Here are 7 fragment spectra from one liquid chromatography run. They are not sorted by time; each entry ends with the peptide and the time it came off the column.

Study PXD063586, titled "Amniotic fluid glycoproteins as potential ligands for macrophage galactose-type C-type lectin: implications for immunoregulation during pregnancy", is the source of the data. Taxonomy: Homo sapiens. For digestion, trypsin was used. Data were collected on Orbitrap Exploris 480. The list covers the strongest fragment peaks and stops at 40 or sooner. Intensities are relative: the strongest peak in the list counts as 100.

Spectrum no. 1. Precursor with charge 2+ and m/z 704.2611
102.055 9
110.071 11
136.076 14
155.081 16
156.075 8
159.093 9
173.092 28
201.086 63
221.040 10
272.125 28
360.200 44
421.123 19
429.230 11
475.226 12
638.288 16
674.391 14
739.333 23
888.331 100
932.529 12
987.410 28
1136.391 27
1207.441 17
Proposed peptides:
* AEAC[Methylthio]VC[Methylthio]TYN[Deamidated]GQR (98%)
Fragment ions:
102.055	Imm-E
136.076	Imm-Y
173.092	a2
201.086	b2
221.040	int AC[Methylthio]
272.125	b3
360.200	y3
421.123	b4
475.226	y4
638.288	y5
739.333	y6
888.331	y7
987.410	y8
1136.391	y9
1207.441	y10
Elution time: 33.8 minutes

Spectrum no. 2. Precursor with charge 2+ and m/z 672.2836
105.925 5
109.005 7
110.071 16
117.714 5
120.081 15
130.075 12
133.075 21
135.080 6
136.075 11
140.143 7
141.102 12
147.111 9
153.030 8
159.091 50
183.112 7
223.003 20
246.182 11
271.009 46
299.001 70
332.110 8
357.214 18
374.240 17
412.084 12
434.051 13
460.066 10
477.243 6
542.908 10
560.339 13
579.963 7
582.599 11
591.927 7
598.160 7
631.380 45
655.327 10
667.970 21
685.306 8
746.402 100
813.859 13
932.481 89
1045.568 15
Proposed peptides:
* C[Methylthio]C[Methylthio]LWDASVQVK (99%)
Fragment ions:
147.111	y1
159.091	Imm-W
246.182	y2
271.009	a2
299.001	b2
357.214	y3-NH3
374.240	y3
412.084	b3
560.339	y5
598.160	b4
631.380	y6
746.402	y7
932.481	y8
1045.568	y9
Elution time: 58.1 minutes

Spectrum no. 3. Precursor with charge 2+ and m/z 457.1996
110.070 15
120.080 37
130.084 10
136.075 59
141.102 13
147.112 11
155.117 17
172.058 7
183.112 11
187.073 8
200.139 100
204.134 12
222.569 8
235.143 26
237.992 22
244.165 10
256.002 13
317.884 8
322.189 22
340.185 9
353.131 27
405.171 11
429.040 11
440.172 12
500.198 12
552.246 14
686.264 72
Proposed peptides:
* NIGEFC[Methylthio]GK (99%)
Fragment ions:
120.080	Imm-F
147.112	y1
187.073	int GE
200.139	a2
204.134	y2
353.131	y3
500.198	y4
686.264	y6
Elution time: 32.2 minutes

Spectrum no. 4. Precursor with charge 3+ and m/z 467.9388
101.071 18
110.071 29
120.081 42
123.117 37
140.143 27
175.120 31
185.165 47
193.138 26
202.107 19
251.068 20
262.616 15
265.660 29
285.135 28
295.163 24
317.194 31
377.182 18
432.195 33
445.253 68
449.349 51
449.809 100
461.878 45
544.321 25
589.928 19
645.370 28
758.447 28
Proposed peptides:
* VLFHFLTVQAAR (99%)
Fragment ions:
101.071	Imm-Q
110.071	Imm-H
120.081	Imm-F
175.120	y1
185.165	a2
317.194	y3
445.253	y4
544.321	y5
645.370	y6
758.447	y7
Elution time: 48.1 minutes

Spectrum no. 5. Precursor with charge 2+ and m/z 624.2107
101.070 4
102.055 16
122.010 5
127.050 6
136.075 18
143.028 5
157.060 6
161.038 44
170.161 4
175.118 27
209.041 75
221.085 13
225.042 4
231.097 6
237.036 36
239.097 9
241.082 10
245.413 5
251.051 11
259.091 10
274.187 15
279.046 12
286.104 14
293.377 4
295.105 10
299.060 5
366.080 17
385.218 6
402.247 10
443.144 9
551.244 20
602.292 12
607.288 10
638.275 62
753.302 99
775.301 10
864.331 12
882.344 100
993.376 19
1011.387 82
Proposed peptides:
* SC[Methylthio]EEDSC[Methylthio]QVR (99%)
Fragment ions:
101.070	Imm-Q
102.055	Imm-E
175.118	y1
209.041	a2
231.097	int EE-CO
237.036	b2
241.082	int EE-H2O
251.051	int C[Methylthio]E-CO
259.091	int EE
274.187	y2
279.046	int C[Methylthio]E
366.080	b3
385.218	y3-NH3
402.247	y3
551.244	y4
638.275	y5
753.302	y6
864.331	y7-H2O
882.344	y7
993.376	y8-H2O
1011.387	y8
Elution time: 19.0 minutes

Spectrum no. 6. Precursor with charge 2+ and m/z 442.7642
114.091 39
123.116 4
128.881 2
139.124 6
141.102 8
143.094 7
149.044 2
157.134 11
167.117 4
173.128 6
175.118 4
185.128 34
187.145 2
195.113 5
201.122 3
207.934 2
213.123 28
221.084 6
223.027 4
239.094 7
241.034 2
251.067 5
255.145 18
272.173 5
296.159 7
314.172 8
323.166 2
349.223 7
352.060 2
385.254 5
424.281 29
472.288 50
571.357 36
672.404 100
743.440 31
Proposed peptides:
* LAEVSPLR (95%)
Fragment ions:
157.134	a2
167.117	b2-H2O
175.118	y1
185.128	b2
296.159	b3-H2O
314.172	b3
385.254	y3
472.288	y4
571.357	y5
Elution time: 33.6 minutes

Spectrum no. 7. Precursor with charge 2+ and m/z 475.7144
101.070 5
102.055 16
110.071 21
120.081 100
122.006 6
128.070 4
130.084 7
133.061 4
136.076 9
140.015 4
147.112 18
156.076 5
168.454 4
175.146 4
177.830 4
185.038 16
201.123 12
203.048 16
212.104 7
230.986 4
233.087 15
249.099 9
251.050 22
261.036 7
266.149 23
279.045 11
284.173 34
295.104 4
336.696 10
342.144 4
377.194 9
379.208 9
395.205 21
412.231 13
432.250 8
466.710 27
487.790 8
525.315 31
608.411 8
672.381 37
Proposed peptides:
* EC[Methylthio]FLQHK (98%)
Fragment ions:
101.070	Imm-Q
102.055	a1
110.071	Imm-H
120.081	Imm-F
130.084	y1-NH3
147.112	y1
251.050	a2
261.036	b2-H2O
279.045	b2
284.173	y2
336.696	y5++
379.208	int LQH
395.205	y3-NH3
412.231	y3
466.710	p-H2O++
525.315	y4
672.381	y5
Elution time: 16.9 minutes